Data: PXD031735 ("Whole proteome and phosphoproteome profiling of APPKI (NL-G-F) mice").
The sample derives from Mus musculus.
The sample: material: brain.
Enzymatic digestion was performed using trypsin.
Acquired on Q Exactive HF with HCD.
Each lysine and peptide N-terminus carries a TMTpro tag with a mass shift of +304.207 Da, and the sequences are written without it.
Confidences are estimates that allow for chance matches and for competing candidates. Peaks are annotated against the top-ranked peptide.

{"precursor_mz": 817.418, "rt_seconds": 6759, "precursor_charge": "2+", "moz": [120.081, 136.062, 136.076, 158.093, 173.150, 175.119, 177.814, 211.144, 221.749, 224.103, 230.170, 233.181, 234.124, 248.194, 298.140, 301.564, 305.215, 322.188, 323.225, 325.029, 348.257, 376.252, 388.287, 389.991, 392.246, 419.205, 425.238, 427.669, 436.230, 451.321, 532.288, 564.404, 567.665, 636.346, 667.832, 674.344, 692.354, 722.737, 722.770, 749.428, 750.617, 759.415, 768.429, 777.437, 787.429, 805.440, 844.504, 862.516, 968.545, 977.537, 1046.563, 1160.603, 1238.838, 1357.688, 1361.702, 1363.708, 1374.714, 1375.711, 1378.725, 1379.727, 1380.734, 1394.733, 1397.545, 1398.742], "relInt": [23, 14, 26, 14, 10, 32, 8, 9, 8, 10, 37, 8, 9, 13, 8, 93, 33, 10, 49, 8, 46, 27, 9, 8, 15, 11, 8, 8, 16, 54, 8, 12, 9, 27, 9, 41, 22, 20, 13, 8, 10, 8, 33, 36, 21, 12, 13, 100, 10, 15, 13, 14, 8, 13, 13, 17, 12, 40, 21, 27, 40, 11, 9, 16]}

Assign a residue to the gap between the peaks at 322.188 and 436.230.
It works out to 114.042, which fits asparagine (N) (residue mass 114.043).

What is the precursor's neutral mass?
The calculation (m/z − 1.00728) × 2 returns 1632.821 Da.

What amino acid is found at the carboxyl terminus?
Arginine, written R.

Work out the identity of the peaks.
120.081 -> immonium F, 158.093 -> y1-17, 175.119 -> y1, 305.215 -> intact tag, 322.188 -> y2, 348.257 -> a1, 376.252 -> b1, 419.205 -> y3-17, 436.230 -> y3, 532.288 -> y4-17, 636.346 -> y5, 674.344 -> b4-98, 749.428 -> y6, 768.429 -> p-98^2+, 787.429 -> b5-98, 844.504 -> y7-18, 862.516 -> y7, 977.537 -> y8, 1046.563 -> y9-98, 1160.603 -> y10-98

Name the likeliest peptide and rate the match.
ANS(+79.97)DIISLNFR
Match confidence: almost certain

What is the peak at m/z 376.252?
That peak, m/z 376.252, is b1: the first residue (A), charge 1+.

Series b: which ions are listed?
b1.

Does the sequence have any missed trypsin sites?
Missed sites: 0.